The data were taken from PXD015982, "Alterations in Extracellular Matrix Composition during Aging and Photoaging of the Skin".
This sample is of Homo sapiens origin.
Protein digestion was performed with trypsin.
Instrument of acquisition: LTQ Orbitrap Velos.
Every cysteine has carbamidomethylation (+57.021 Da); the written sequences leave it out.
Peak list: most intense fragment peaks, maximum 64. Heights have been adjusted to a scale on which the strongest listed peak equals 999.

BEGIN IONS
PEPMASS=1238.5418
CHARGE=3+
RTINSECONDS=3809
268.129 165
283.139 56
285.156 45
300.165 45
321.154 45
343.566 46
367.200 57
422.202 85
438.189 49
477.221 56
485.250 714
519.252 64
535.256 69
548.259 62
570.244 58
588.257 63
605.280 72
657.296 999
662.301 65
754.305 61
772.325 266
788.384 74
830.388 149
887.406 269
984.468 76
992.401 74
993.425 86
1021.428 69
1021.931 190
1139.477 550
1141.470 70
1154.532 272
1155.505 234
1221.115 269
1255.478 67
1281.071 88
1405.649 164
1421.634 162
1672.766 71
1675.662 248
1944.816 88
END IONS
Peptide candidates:
1. GPQGHQGPAGPP(ox)GPPGPP(ox)GPP(ox)GVSGGGYDFGYDGDFYR - 25%
2. GPQGHQGPAGPP(ox)GPP(ox)GPPGPP(ox)GVSGGGYDFGYDGDFYR - 10%
These differ only in where the modification sits.
Observed mass: 3712.604 Da
Ions assigned (best match): 485.250 = y3, 657.296 = y5, 772.325 = y6, 992.401 = y8, 1139.477 = y9, 570.244 = y9++, 1675.662 = y15, 1944.816 = y18, 1021.428 = y19++, 283.139 = b3, 477.221 = b5, 605.280 = b6, 662.301 = b7, 830.388 = b9, 887.406 = b10, 984.468 = b11, 1154.532 = b13, 1405.649 = b16, 1672.766 = b19, 321.154 = y2-NH3, 754.305 = y6-H2O, 588.257 = b6-NH3, 268.129 = internal GPP(ox), 422.202 = internal P(ox)GPPG, 519.252 = internal PP(ox)GPPG, 548.259 = internal PQGHQ